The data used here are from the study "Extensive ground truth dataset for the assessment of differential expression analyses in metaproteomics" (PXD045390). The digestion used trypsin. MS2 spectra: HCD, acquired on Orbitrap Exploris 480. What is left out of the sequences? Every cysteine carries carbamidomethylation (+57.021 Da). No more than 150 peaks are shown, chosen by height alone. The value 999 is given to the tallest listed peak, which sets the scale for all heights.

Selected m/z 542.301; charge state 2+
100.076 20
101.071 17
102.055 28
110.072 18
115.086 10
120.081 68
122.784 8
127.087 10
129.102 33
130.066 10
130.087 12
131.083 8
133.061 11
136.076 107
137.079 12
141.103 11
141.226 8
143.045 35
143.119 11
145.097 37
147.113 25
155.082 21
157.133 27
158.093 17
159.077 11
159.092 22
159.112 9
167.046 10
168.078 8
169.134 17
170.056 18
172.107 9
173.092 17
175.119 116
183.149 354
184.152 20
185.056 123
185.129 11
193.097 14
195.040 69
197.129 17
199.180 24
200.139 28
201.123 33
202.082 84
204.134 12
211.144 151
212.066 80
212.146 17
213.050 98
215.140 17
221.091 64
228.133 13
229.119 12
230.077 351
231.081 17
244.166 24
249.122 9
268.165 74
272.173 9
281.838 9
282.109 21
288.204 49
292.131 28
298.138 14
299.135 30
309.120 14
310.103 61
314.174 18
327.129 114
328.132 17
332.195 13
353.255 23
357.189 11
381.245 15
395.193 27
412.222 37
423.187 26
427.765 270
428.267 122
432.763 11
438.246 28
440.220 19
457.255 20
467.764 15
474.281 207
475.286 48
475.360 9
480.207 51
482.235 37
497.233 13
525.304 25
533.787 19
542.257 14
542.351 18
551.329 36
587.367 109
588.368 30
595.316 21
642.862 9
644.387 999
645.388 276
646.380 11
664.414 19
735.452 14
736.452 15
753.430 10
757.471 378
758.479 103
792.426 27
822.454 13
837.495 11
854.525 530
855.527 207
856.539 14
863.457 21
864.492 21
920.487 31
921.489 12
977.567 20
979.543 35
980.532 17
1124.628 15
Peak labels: 175.119 y1+ +R, 288.204 y2+ +L, 474.281 y3+ +W, 587.367 y4+ +I, 644.387 y5+ +G, 757.471 y6+ +L, 854.525 y7+ +P, 427.765 y7++, 230.077 b2+ +DN, 327.129 b3+ +P, 497.233 b5+ +LG, 158.093 y1-NH3+, 457.255 y3-NH3+, 837.495 y7-NH3+, 212.066 b2-H2O+, 213.050 b2-NH3+, 309.120 b3-H2O+, 310.103 b3-NH3+, 423.187 b4-NH3+, 480.207 b5-NH3+, 202.082 a2+, 299.135 a3+, 533.787 parent-NH3++, 183.149 int. PL-CO, 211.144 int. PL, 268.165 int. PLG, 357.189 int. GIW, 159.092 imm(W), 184.152 int. PL-CO 13C, 212.146 int. PL 13C, 231.081 b2+ 13C, 328.132 b3+ 13C, 428.267 y7++ 13C, 475.286 y3+ 13C, 588.368 y4+ 13C, 645.388 y5+ 13C, 758.479 y6+ 13C, 855.527 y7+ 13C
Candidate: DNPLGIWLR
Match confidence: secure, 99%
Not ruled out: n/a
Modifications: none
Elemental formula: C50H78N14O13
Theoretical neutral mass: 1082.5873 Da
Matched intensity: 73%
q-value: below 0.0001
Observed mass: 1082.587 Da
Order taken from the database: D1-N2